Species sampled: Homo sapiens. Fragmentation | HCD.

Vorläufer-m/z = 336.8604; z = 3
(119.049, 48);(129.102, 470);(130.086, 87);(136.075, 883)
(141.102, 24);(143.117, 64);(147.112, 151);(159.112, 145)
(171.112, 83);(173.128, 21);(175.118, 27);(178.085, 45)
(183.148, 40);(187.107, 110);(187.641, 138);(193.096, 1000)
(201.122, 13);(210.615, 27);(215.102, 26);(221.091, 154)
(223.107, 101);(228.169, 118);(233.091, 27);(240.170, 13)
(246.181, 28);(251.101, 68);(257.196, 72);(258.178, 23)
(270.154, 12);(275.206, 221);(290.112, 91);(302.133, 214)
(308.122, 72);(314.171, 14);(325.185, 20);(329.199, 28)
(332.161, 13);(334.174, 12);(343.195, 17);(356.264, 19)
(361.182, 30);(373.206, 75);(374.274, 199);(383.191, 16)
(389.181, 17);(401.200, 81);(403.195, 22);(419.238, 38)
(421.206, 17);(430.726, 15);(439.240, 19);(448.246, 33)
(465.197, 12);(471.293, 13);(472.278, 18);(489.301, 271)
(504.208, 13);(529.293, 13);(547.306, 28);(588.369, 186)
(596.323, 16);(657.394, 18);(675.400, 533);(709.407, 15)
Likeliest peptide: LGYSVDVKK - almost certain, 99%
PTMs: none
Formula: C46H77N11O14
Theoretical neutral mass: 1007.5651 Da
Precursor error: -5.7 ppm
Share of listed intensity explained: 91%
Bond coverage: 8 of 8
Protein: Caspase-1 (CASP1, P29466)
Location: 196-204
Organism: Homo sapiens
Precursor neutral mass: 1007.559 Da
Residues the ladder does not order: none
Peak labels: 129.102 y1-H2O | 130.086 y1-NH3 | 136.075 Y immonium | 143.117 a2 | 147.112 y1 | 159.112 internal-SV-CO | 171.112 b2 | 187.107 internal-SV | 187.641 y3++ | 193.096 internal-GY-CO | 215.102 internal-VD | 221.091 internal-GY | 223.107 internal-YS-CO | 228.169 internal-VK | 233.091 internal-YS-H2O | 251.101 internal-YS | 257.196 y2-H2O | 258.178 y2-NH3 | 275.206 y2 | 290.112 internal-GYS-H2O | 302.133 internal-SVD | 308.122 internal-GYS | 314.171 internal-VDV | 329.199 y6-H2O++ | 334.174 b3 | 343.195 internal-DVK | 356.264 y3-H2O | 374.274 y3 | 401.200 internal-SVDV | 403.195 b4-H2O | 421.206 b4 | 439.240 y8-H2O++ | 448.246 y8++ | 465.197 internal-YSVD | 471.293 y4-H2O | 472.278 y4-NH3 | 489.301 y4 | 588.369 y5 | 657.394 y6-H2O | 675.400 y6